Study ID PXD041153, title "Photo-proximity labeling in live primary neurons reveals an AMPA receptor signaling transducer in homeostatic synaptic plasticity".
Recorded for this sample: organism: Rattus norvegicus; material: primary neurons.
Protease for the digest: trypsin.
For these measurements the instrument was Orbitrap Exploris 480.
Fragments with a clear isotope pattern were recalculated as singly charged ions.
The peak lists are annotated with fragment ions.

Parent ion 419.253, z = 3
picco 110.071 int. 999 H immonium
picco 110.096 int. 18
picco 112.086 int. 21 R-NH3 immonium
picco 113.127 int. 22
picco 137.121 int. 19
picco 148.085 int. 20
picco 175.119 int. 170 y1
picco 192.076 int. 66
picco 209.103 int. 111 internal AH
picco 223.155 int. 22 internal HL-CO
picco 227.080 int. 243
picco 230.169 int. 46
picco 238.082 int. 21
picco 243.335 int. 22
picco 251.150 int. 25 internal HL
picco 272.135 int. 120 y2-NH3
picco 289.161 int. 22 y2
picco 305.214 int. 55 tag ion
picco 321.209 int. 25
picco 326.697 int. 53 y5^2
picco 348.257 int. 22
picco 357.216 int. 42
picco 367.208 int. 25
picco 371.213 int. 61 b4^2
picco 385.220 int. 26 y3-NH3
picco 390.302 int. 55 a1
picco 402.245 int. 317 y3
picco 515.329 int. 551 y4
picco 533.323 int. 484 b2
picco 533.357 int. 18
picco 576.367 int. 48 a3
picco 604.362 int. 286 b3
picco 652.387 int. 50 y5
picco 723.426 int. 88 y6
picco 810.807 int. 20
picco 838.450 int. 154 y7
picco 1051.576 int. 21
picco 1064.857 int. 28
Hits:
- (tmtpro)-IDAHLLNR, 99%
Formula: C49[13C]7H95N15[15N]2O15
Bond coverage: 7 of 7
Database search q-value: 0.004
Observed mass: 1254.737 Da
Order not fixed by the main ion series: none